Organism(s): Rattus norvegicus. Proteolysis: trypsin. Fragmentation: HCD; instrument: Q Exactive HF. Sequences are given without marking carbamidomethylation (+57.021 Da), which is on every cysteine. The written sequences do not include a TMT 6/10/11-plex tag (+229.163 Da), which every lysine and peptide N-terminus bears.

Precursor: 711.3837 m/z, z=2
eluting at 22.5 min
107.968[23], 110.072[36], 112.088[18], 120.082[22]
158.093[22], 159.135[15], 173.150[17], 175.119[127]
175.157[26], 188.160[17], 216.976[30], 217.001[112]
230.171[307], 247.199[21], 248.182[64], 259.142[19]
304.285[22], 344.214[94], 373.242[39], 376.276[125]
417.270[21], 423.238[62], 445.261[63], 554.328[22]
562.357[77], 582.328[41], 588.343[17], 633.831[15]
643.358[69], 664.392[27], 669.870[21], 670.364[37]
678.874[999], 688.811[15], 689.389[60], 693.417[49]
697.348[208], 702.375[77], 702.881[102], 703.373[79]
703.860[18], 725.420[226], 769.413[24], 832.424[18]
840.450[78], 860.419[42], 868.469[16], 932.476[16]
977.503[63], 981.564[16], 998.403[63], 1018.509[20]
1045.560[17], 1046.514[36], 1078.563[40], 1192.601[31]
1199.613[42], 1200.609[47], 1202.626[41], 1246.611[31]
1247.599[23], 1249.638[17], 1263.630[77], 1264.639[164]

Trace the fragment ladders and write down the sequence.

The precursor sits at m/z 711.3837 with charge 2+, so the neutral mass is 1420.753 Da.

Take water plus a proton (19.018) as the start and read the y series from the C-terminus:
y1 376.276: +357.258 = K(+229.16)
y2 562.357: +186.081 = W
y3 725.420: +163.063 = Y
y4 840.450: +115.030 = D
y5 977.503: +137.053 = H
y6 1078.563: +101.060 = T
MH+ minus the last y ion: 343.20 = N with the terminal +229.16

The b series is read from the N-terminus and starts from a proton (1.007):
b1 344.214: +343.207 = N with the terminal +229.16
b2 445.261: +101.047 = T
b3 582.328: +137.067 = H
b4 697.348: +115.020 = D
b5 860.419: +163.071 = Y
Last b -> MH+ - H2O (whole peptide): 543.33 = a gap, perhaps K(+229.16) + W

Result: NTHDYWK, 1420.750 Da (calculated).

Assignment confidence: secure, 99%
Assigned peaks:
| m/z | ion |
|---|---|
| 110.072 | imm. H |
| 230.171 | whole tag |
| 344.214 | b1 |
| 376.276 | y1 |
| 417.270 | a2 |
| 445.261 | b2 |
| 554.328 | a3 |
| 562.357 | y2 |
| 582.328 | b3 |
| 697.348 | b4 |
| 702.375 | precursor-H2O²⁺ |
| 702.881 | precursor-NH3²⁺ |
| 725.420 | y3 |
| 840.450 | y4 |
| 860.419 | b5 |
| 977.503 | y5 |
| 1078.563 | y6 |